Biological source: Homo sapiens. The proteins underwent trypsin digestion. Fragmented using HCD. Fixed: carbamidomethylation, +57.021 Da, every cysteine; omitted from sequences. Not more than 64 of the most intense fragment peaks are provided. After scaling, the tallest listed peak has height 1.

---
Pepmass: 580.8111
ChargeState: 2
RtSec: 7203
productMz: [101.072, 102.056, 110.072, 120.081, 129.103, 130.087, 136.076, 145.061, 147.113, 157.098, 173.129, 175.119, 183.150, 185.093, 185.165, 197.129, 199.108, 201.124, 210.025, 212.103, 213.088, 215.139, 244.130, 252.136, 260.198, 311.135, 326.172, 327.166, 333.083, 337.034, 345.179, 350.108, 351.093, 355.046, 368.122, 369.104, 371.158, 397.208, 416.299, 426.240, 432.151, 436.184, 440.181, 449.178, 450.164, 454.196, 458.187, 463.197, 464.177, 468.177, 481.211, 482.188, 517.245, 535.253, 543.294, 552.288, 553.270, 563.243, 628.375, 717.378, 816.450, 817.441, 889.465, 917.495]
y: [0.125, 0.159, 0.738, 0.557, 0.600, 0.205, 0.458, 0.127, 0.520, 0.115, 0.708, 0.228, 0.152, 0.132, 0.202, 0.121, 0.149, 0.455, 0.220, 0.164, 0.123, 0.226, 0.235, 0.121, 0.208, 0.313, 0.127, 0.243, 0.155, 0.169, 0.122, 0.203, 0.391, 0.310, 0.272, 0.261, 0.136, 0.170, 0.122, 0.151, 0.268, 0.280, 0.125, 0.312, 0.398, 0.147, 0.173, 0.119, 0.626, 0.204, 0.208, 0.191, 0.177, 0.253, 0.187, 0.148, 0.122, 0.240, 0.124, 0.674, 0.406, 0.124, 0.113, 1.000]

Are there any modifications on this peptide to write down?
Nope.

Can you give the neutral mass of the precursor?
1159.608 Da, calculated as (m/z − 1.00728) × 2.

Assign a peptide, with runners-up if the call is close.
1. SGVTVNDEVIK 99%

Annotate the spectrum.
102.056 (Imm-E), 129.103 (y1-H2O), 130.087 (y1-NH3), 145.061 (b2), 147.113 (y1), 244.130 (b3), 260.198 (y2), 327.166 (b4-H2O), 345.179 (b4), 426.240 (b5-H2O), 458.187 (internal VNDE), 717.378 (y6), 816.450 (y7), 917.495 (y8)

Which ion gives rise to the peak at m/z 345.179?
For m/z 345.179, the assignment is b4: the first 4 residues (SGVT), charge 1+.

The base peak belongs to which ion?
At m/z 917.495 the ion is y8, which denotes the last 8 residues (TVNDEVIK), charge 1+.